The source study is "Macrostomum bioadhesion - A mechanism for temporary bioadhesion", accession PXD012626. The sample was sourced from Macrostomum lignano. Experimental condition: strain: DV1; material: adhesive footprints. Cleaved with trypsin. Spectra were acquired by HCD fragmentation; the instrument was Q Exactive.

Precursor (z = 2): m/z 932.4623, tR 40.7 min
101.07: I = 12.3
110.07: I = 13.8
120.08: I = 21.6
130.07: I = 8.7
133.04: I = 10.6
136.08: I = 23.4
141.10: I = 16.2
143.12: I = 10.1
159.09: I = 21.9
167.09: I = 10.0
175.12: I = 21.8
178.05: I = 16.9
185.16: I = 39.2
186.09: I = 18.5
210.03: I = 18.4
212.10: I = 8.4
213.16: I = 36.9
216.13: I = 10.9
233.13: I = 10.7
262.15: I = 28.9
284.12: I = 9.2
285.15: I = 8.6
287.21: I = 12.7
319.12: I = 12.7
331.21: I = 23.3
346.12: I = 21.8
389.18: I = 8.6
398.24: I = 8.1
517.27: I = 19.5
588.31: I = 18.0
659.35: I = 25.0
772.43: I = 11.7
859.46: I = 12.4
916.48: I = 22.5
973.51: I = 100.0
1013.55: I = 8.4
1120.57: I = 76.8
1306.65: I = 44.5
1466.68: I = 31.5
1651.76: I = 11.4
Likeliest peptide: LVGQC(cam)WFGGSIAAGEGVR - 99%
Elemental formula: C82H126N24O24S; Precursor error: +0.2 ppm; Explained intensity: 73%; Order not fixed by the main ion series: L1-V2, G3-Q4, G14-E15, G16-V17
Annotation:
101.07: I = 12.3 imm Q
110.07: I = 13.8 ?
120.08: I = 21.6 imm F
130.07: I = 8.7 ?
133.04: I = 10.6 imm C(cam)
136.08: I = 23.4 ?
141.10: I = 16.2 ?
143.12: I = 10.1 ?
159.09: I = 21.9 imm W
167.09: I = 10.0 ?
175.12: I = 21.8 y1
178.05: I = 16.9 ?
185.16: I = 39.2 a2
186.09: I = 18.5 int. GQ
210.03: I = 18.4 ?
212.10: I = 8.4 ?
213.16: I = 36.9 b2
216.13: I = 10.9 ?
233.13: I = 10.7 ?
262.15: I = 28.9 ?
284.12: I = 9.2 ?
285.15: I = 8.6 int. VGQ
287.21: I = 12.7 ?
319.12: I = 12.7 ?
331.21: I = 23.3 y3
346.12: I = 21.8 int. GQC(cam)
389.18: I = 8.6 ?
398.24: I = 8.1 b4
517.27: I = 19.5 y5
588.31: I = 18.0 y6
659.35: I = 25.0 y7
772.43: I = 11.7 y8
859.46: I = 12.4 y9
916.48: I = 22.5 y10
973.51: I = 100.0 y11
1013.55: I = 8.4 ?
1120.57: I = 76.8 y12
1306.65: I = 44.5 y13
1466.68: I = 31.5 y14
1651.76: I = 11.4 y16